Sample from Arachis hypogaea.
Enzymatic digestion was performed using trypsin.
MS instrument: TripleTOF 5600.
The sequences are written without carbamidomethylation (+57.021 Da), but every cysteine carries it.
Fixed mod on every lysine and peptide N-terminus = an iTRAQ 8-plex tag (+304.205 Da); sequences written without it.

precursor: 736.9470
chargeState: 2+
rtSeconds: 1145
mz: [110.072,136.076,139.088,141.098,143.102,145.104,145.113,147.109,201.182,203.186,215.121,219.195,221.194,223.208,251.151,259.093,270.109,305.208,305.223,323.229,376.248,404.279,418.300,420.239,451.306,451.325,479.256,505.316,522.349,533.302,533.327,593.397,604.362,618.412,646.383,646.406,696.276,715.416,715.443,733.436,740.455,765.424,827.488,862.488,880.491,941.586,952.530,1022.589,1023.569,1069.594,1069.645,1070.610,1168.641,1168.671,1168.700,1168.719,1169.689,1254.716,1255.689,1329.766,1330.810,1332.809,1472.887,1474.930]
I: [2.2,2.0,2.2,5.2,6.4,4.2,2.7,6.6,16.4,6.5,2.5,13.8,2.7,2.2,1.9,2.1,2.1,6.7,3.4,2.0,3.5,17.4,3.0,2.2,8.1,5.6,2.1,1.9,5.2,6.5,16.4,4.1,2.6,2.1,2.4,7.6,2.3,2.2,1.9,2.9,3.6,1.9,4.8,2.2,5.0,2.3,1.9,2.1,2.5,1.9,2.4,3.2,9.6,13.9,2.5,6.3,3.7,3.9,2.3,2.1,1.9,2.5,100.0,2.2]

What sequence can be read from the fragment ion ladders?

Taking the precursor at m/z 736.9470 with its charge of 2+, we get a neutral mass of 1471.879 Da.

y ladder, read from the C-terminal end, beginning with water plus a proton (19.018):
y1 451.325: +432.307 = K(+304.21)
y2 522.349: +71.024 = A
y3 593.397: +71.048 = A
y4 740.455: +147.058 = F
y5 827.488: +87.033 = S
Delta (MH+ - last y): 645.40 = residues left unassigned

b ladder as read from the N-terminus, with a proton (1.007) as the base:
b1 404.279: +403.272 = V with the terminal +304.21
b2 533.327: +129.048 = E
b3 646.406: +113.079 = L/I
b4 733.436: +87.030 = S
b5 880.491: +147.055 = F
How far from the last b ion to MH+ minus water? 574.39 = residues left unassigned

Peptide: VEISFAAK | calculated mass: 1471.886 Da. These steps cannot tell L from I.

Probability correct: 99%
Peak annotations:
- b1, 404.279
- y1, 451.325
- a2, 505.316
- y2, 522.349
- b2, 533.327
- y3, 593.397
- a3, 618.412
- b3, 646.406
- b4-18, 715.416
- b4, 733.436
- y4, 740.455
- y5, 827.488
- b5-18, 862.488
- b5, 880.491
- b7, 1022.589
- y7, 1069.594
- p, 1472.887